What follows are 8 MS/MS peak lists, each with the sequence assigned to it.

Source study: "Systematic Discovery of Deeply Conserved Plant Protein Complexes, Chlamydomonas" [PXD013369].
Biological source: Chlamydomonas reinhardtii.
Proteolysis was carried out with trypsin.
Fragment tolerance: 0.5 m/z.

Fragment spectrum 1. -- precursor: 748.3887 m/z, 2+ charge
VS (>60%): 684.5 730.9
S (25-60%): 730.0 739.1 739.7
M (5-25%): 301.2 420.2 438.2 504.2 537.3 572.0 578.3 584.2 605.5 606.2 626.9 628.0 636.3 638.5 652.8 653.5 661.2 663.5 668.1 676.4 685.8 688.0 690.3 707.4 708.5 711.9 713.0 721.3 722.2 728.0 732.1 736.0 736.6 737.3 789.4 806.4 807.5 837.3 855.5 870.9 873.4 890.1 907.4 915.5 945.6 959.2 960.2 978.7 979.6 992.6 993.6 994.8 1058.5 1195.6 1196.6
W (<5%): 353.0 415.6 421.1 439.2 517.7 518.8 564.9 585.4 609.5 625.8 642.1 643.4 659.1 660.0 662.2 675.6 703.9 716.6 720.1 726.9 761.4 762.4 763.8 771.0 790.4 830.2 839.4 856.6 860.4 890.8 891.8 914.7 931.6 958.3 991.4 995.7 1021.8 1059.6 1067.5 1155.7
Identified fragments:
- y3, 301.2
- y4-H2O, 420.2
- y4, 438.2
- b5, 504.2
- y5, 537.3
- y11-H2O++, 626.9
- y6, 636.3
- y12++, 684.5
- b6, 690.3
- y7, 707.4
- y7 isotope, 708.5
- precursor-H2O++, 739.1
- b7, 789.4
- b7 isotope, 790.4
- y8, 806.4
- y8 isotope, 807.5
- b8, 860.4
- y9, 992.6
- b10, 1058.5
- y10, 1155.7
- b11, 1195.6
- b11 isotope, 1196.6
Interpretation: GAPDYWVAVVHPGK [99%]
Mass error: +0.6 ppm
Measured neutral mass: 1494.763 Da

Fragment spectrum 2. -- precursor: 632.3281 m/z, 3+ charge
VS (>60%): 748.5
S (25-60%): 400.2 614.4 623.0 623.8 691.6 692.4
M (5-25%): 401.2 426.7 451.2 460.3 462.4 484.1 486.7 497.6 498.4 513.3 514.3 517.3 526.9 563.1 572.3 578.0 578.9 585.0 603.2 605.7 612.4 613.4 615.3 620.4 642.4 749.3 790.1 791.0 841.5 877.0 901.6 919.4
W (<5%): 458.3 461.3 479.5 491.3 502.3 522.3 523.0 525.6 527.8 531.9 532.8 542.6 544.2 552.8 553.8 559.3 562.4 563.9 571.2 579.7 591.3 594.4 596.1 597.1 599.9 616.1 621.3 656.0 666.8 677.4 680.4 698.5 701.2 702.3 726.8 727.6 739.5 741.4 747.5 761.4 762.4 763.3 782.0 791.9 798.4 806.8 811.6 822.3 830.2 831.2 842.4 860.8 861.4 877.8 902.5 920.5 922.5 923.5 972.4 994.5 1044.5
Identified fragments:
- y3, 400.2
- y3 isotope, 401.2
- b10++, 497.6
- y4, 513.3
- y4 isotope, 514.3
- b11++, 578.0
- y5, 612.4
- y11++, 614.4
- b13++, 691.6
- y6, 741.4
- b14++, 748.5
- b10, 994.5
Interpretation: HPHPQALAAAC[+57.0215]EVLPQR [99%]
Mass error: -0.4 ppm
Measured neutral mass: 1893.962 Da

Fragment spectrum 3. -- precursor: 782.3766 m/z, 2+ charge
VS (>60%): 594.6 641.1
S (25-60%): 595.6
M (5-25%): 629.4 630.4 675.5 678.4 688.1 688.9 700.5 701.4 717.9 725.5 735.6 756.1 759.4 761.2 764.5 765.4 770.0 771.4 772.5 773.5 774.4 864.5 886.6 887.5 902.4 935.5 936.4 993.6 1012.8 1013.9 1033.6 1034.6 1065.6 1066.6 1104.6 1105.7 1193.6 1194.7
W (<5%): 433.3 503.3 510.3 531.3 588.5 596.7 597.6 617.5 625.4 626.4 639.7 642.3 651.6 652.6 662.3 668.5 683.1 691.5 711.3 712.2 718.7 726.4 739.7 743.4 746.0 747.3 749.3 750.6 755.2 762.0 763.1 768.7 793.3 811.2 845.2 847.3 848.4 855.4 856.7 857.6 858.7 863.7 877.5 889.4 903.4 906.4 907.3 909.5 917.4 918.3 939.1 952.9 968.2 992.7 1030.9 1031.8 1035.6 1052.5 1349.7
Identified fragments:
- y5, 433.3
- a5, 503.3
- b5, 531.3
- y7, 629.4
- y7 isotope, 630.4
- b6, 678.4
- y8, 700.5
- y8 isotope, 701.4
- a7, 765.4
- y9, 771.4
- precursor-H2O++, 773.5
- b7, 793.3
- b8, 864.5
- y10, 886.6
- y10 isotope, 887.5
- b9, 935.5
- b9 isotope, 936.4
- y11, 1033.6
- y11 isotope, 1034.6
- y12, 1104.6
Interpretation: WSDAAFDAAPVTAGGK [99%]
Mass error: +1.4 ppm
Measured neutral mass: 1562.739 Da

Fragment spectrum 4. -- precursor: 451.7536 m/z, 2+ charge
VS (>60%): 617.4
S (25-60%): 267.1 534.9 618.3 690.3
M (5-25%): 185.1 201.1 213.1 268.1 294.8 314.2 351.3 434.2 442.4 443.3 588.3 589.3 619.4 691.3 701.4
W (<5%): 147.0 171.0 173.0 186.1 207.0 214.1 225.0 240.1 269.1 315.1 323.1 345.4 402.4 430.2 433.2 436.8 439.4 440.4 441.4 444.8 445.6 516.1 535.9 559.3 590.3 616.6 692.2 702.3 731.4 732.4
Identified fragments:
- y1, 147.0
- a2, 185.1
- b2, 213.1
- y4, 430.2
- y5, 559.3
- y6, 690.3
- y6 isotope, 691.3
Interpretation: VIMESPVK [90%]
Mass error: -1.8 ppm
Measured neutral mass: 901.493 Da

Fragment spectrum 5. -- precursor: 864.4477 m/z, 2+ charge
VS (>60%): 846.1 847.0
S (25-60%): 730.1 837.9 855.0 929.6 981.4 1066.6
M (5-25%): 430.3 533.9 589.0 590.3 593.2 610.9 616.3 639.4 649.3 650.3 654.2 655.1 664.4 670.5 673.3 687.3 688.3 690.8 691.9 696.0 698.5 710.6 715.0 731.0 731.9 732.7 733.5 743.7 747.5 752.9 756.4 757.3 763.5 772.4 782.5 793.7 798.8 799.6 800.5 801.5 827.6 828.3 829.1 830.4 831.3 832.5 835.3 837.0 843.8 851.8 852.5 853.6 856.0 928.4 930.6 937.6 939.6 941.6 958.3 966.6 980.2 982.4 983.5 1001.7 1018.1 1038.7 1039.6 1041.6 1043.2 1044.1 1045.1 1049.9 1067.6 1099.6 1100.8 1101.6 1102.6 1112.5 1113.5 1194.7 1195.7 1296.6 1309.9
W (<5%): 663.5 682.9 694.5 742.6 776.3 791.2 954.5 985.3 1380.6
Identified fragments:
- y9++, 533.9
- y5, 616.3
- y6, 687.3
- y6 isotope, 688.3
- y7, 800.5
- y7 isotope, 801.5
- precursor-H2O++, 855.0
- b7, 928.4
- y8, 929.6
- y8 isotope, 930.6
- b8, 1041.6
- y9, 1066.6
- y9 isotope, 1067.6
- b9, 1112.5
- y10, 1194.7
- y10 isotope, 1195.7
Interpretation: FSIWQHELAQEALR [99%]
Mass error: +1.0 ppm
Measured neutral mass: 1726.881 Da

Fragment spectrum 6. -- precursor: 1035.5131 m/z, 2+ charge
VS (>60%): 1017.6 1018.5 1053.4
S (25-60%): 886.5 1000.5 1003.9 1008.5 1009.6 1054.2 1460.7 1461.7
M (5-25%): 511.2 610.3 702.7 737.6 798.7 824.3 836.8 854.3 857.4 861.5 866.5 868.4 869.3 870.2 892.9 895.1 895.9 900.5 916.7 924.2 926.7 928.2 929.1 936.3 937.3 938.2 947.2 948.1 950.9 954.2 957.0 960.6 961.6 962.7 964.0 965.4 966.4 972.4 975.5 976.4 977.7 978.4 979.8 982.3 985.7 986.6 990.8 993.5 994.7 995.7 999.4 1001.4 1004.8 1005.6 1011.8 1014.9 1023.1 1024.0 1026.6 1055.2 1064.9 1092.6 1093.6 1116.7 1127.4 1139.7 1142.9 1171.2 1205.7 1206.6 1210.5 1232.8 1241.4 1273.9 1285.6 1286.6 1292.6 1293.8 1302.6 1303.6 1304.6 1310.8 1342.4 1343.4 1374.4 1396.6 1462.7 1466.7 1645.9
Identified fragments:
- b6, 610.3
- b10-H2O, 960.6
- b10-H2O isotope, 961.6
- y8-H2O, 975.5
- y8, 993.5
- y8 isotope, 994.7
- precursor-H2O++, 1026.6
- y9, 1092.6
- y9 isotope, 1093.6
- b12 or y10, 1205.7
- y11, 1292.6
- y11 isotope, 1293.8
- y13, 1460.7
- y13 isotope, 1461.7
- y15, 1645.9
Interpretation: VPIDGQPASIVQELDDM[+15.9949]AR [90%]
Mass error: +0.8 ppm
Measured neutral mass: 2069.012 Da

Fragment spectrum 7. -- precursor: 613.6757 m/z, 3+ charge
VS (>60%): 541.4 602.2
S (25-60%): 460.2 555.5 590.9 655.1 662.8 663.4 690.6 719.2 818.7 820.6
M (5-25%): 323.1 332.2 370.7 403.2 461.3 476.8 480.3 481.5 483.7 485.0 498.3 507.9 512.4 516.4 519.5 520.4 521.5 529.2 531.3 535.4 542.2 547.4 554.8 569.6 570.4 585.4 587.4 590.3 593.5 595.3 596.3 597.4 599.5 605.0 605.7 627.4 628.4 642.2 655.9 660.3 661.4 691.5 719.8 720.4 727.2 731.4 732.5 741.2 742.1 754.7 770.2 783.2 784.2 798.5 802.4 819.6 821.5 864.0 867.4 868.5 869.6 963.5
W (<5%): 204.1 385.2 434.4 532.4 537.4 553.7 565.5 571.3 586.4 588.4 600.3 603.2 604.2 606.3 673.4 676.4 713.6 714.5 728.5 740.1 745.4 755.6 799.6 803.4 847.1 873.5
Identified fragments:
- y2, 204.1
- y4, 332.2
- y5, 403.2
- y6, 460.2
- y6 isotope, 461.3
- b5-NH3, 516.4
- b11++, 519.5
- y13++, 521.5
- y7, 531.3
- y7 isotope, 532.4
- b12++, 554.8
- b13++, 590.3
- y15++, 605.7
- b14++, 655.1
- y8, 660.3
- y8 isotope, 661.4
- b15++, 690.6
- b16++, 719.2
- y9, 731.4
- b17++, 754.7
- b18++, 783.2
- b8, 798.5
- b8 isotope, 799.6
- y10, 802.4
- y10 isotope, 803.4
- b19++, 818.7
- y11, 873.5
Interpretation: KPLPPPPAPAAAAEAGAGAGK [99%]
Mass error: +0.1 ppm
Measured neutral mass: 1838.005 Da

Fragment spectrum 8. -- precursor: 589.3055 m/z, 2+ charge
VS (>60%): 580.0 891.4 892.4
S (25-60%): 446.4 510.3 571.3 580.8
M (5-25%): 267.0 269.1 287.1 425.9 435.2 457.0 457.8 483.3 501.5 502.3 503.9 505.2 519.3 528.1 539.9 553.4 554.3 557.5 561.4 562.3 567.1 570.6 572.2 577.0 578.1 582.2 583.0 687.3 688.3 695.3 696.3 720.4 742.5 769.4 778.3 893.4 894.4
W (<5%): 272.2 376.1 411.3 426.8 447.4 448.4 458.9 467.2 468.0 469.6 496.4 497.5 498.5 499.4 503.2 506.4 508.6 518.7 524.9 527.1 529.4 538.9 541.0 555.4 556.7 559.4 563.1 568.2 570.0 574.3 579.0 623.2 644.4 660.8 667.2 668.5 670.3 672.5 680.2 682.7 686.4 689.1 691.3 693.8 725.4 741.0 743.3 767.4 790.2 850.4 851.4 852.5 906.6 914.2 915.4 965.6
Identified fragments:
- b3-H2O, 269.1
- y2, 272.2
- b3, 287.1
- y3, 435.2
- y7++, 446.4
- b5, 483.3
- y8++, 510.3
- precursor-H2O++, 580.0
- y4, 582.2
- y5, 695.3
- y5 isotope, 696.3
- y7, 891.4
- y7 isotope, 892.4
Interpretation: ASQPVLM[+15.9949]YPR [99%]
Mass error: +0.3 ppm
Measured neutral mass: 1176.596 Da